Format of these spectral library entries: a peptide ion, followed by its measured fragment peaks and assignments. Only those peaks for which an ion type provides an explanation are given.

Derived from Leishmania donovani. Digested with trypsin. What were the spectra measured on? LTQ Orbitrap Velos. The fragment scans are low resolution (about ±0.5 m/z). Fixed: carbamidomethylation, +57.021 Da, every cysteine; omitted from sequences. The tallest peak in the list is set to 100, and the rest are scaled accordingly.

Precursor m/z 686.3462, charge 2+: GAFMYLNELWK
965.6 100 <y7+>;
802.5 79 <y6+>;
1225.6 46 <b10+>;
333.3 38 <y2+>;
570.3 34 <b5+>;
276.1 26 <b3+>;
1022.6 24 <b9-NH3+>;
446.4 22 <y3+>;
575.5 20 <y4+>;
689.4 19 <y5+>;
1039.6 17 <b9+>;
1208.7 13 <b10-NH3+>;
797.4 12 <b7+>;
1096.7 10 <y8+>;
926.5 9 <b8+>;
407.2 9 <b4+>;
909.5 7 <b8-NH3+>;
379.2 6 <a4+>;
552.4 5 <b5-H2O+>;
784.5 5 <y6-H2O+>
Posterior probability: 99%

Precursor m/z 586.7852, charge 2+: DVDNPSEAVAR
729.4 100 <y7+>;
958.6 43 <y9+>;
246.2 31 <y2+>;
444.3 26 <b4+>;
187.1 24 <a2+>;
330.2 21 <b3+>;
215.2 20 <b2+>;
416.3 19 <y4+>;
345.2 14 <y3+>;
523.3 11 <b5-H2O+>;
427.2 11 <b4-NH3+>;
843.5 9 <y8+>
Posterior probability: 99%

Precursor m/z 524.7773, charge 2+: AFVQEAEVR
731.4 100 <y6+>;
603.3 75 <y5+>;
474.4 51 <y4+>;
830.5 49 <y7+>;
219.1 40 <b2+>;
457.3 29 <y4-NH3+>;
403.3 29 <y3+>;
274.2 25 <y2+>;
191.1 20 <a2+>;
646.3 19 <b6+>;
318.2 18 <b3+>;
874.5 17 <b8+>;
415.8 17 <y7++>;
446.2 16 <b4+>;
775.4 15 <b7+>;
575.4 15 <b5+>;
175.1 13 <y1+>;
557.4 11 <b5-H2O+>;
586.3 9 <y5-NH3+>;
604.4 8 <y5+ M+1>
Posterior probability: 99%

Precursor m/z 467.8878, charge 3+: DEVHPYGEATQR
475.3 100 <y4+>;
245.1 100 <b2+>;
404.1 83 <y3+>;
217.0 71 <a2+>;
921.4 45 <y8+>;
579.4 34 <y10++>;
303.2 32 <y2+>;
661.4 27 <y6+>;
481.1 24 <b4+>;
175.1 23 <y1+>;
371.2 20 <b6++>;
927.3 18 <b8+>;
476.3 15 <y4+ M+1>
Posterior probability: 99%

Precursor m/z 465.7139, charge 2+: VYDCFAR
668.2 100 <y5+>;
235.0 44 <a2+>;
263.0 28 <b2+>;
553.2 16 <y4+>;
229.1 14 <y2-NH3+>;
136.1 13 <imm Y>;
831.3 13 <y6+>;
378.1 11 <b3+>;
175.0 9 <y1+>;
246.2 6 <y2+>;
157.0 3 <y1-H2O+>;
685.3 2 <b5+>
Posterior probability: 95%

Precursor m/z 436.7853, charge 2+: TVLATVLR
672.5 100 <y6+>;
173.1 45 <a2+>;
201.1 37 <b2+>;
559.4 22 <y5+>;
488.4 18 <y4+>;
314.2 10 <b3+>;
175.1 10 <y1+>;
654.5 10 <y6-H2O+>;
385.3 9 <b4+>;
387.2 6 <y3+>;
288.2 5 <y2+>;
286.2 4 <a3+>;
357.3 4 <a4+>
Posterior probability: 99%